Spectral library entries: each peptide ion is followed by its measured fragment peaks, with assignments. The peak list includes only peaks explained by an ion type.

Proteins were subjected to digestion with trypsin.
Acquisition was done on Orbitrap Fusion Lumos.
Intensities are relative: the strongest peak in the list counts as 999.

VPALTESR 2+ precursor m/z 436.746
141.102 235 int PA-CO
157.133 87 int AL-CO
158.092 20 y_1-NH3
169.097 333 int PA
169.133 87 a_2
175.119 153 y_1
185.128 42 int AL
197.128 87 b_2
262.150 189 y_2
268.165 34 b_3
282.180 87 int PAL
378.205 34 y_7-H2O++
391.194 69 y_3
475.213 30 y_4-NH3
492.240 324 y_4
605.323 618 y_5
676.361 999 y_6
680.363 91 b_7-H2O
773.413 944 y_7
Probability correct: 99%

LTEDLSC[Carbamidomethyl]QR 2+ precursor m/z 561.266
102.055 33 E immonium
175.119 85 y_1
187.144 346 a_2
197.128 156 b_2-H2O
203.101 84 int TE-CO
213.087 213 int TE-H2O
215.139 199 b_2
227.066 18 int ED-H2O
231.098 75 int TE
245.077 33 int ED
286.151 29 y_2-NH3
303.177 56 y_2
326.171 37 b_3-H2O
346.124 123 int TED
441.197 27 b_4-H2O
446.179 28 y_3-NH3
459.208 68 b_4
463.204 137 y_3
533.213 44 y_4-NH3
550.239 569 y_4
663.323 477 y_5
761.325 23 y_6-NH3
778.350 646 y_6
889.379 133 y_7-H2O
907.392 999 y_7
990.424 85 y_8-H2O
1008.439 454 y_8
Probability correct: 99%

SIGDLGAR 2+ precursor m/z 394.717
158.092 27 y_1-NH3
171.113 11 int IG
173.128 999 a_2
175.119 86 y_1
201.123 72 b_2
229.131 20 y_2-NH3
286.150 59 y_3-NH3
303.177 60 y_3
343.159 18 int GDLG
399.235 40 y_4-NH3
416.261 498 y_4
531.287 44 y_5
570.298 13 y_6-H2O
571.284 31 y_6-NH3
588.309 778 y_6
Probability correct: 99%

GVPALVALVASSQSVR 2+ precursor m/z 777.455
129.102 99 a_2
175.118 211 y_1
282.181 370 int PAL
284.197 39 int ALV
325.186 107 b_4
410.278 104 a_5
438.269 154 b_5
537.341 75 b_6
565.370 128 int PALVAL
576.310 103 y_5
608.380 66 b_7
663.341 241 y_6
721.472 55 b_8
734.380 680 y_7
833.442 717 y_8
946.528 613 y_9
1017.567 999 y_10
1116.632 680 y_11
1229.711 165 y_12
1300.765 50 y_13
1397.815 60 y_14
Probability correct: 99%

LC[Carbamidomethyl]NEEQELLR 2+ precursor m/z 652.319
133.043 72 C(cam) immonium
175.119 140 y_1
226.083 12 int NE-H2O
244.093 38 int NE
246.127 91 a_2
271.176 12 y_2-NH3
274.122 190 b_2
275.081 65 int C[Carbamidomethyl]N
288.203 102 y_2
373.134 15 int NEE
388.164 29 b_3
401.286 103 y_3
404.123 45 int C[Carbamidomethyl]NE
517.210 15 b_4
530.329 125 y_4
533.167 12 int C[Carbamidomethyl]NEE
586.770 19 y_9-H2O++
587.266 40 y_9-NH3++
640.380 15 y_5-H2O
641.362 46 y_5-NH3
658.387 238 y_5
769.421 63 y_6-H2O
787.429 321 y_6
898.460 68 y_7-H2O
916.471 295 y_7
1012.504 22 y_8-H2O
1013.490 169 y_8-NH3
1030.514 999 y_8
1173.522 79 y_9-NH3
1190.545 209 y_9
Probability correct: 99%